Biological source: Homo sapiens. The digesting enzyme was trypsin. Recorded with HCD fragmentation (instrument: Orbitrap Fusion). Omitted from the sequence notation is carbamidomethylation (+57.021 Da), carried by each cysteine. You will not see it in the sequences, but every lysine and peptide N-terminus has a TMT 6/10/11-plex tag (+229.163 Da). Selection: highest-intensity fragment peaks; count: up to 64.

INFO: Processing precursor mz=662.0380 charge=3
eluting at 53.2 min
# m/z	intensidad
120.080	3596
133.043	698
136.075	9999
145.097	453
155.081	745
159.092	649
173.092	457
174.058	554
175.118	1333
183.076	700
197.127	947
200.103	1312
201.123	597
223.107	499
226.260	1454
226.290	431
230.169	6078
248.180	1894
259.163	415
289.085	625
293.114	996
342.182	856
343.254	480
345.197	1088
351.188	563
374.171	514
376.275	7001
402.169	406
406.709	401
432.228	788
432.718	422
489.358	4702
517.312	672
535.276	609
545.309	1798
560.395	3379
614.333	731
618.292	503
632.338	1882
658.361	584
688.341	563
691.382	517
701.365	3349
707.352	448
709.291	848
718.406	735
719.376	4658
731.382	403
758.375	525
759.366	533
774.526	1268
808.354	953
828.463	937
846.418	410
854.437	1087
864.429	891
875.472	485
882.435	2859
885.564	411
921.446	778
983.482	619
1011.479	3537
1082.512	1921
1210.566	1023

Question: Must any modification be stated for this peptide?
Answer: No modification to report.

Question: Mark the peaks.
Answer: immonium Y = 136.075; int. TA-CO = 145.097; int. TA-H2O = 155.081; int. TA = 173.092; int. AQ = 200.103; int. SI = 201.123; intact tag = 230.169; int. YE = 293.114; b(1) = 345.197; y(1) = 376.275; b(2) = 432.228; y(2) = 489.358; a(3) = 517.312; b(3) = 545.309; y(3) = 560.395; b(4)-H2O = 614.333; b(4) = 632.338; a(5) = 691.382; b(5)-H2O = 701.365; b(5) = 719.376; y(5) = 774.526; a(6) = 854.437; b(6)-H2O = 864.429; b(6) = 882.435; y(6)-NH3 = 885.564; a(7) = 983.482; b(7) = 1011.479; b(8) = 1082.512; b(9) = 1210.566

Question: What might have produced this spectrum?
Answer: DSISSYEAQITALK
Probability: 99%